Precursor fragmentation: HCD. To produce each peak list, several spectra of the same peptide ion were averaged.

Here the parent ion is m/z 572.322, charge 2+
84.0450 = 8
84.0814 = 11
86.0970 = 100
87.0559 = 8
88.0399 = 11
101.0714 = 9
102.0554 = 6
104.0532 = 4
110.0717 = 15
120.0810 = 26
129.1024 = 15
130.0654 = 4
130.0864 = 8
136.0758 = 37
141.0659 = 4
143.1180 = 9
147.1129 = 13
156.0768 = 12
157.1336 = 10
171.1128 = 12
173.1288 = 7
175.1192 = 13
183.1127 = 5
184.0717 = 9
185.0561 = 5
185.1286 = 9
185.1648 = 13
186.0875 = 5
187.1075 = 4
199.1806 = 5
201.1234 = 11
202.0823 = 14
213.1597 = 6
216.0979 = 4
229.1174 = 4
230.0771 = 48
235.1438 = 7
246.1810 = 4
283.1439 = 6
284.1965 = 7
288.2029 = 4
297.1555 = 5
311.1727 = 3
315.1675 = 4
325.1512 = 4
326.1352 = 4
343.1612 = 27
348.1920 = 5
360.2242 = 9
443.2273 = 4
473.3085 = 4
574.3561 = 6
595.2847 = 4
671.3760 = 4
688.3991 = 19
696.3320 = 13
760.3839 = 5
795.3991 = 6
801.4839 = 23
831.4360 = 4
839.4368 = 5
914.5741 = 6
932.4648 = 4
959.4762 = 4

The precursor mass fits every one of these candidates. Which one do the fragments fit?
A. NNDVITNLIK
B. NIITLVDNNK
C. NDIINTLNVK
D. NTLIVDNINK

NDIINTLNVK, listed as C. Matching the b and y ions to the spectrum gives 1 for A, 1 for B, 10 for C and 2 for D.

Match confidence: secure, 99%
Peak labels: {"86.0970": "immonium L/I", "230.0771": "b2", "343.1612": "b3", "801.4839": "y7", "688.3991": "y6", "129.1024": "y1-H2O", "202.0823": "a2", "147.1129": "y1", "84.0814": "immonium K-NH3", "201.1234": "int. DI-CO", "88.0399": "immonium D", "360.2242": "y3", "87.0559": "a1", "130.0864": "y1-NH3", "574.3561": "y5", "914.5741": "y8", "443.2273": "int. NTLN", "229.1174": "int. DI", "473.3085": "y4", "315.1675": "a3", "216.0979": "int. NT", "325.1512": "b3-H2O", "246.1810": "y2", "326.1352": "b3-NH3", "671.3760": "y6-NH3"}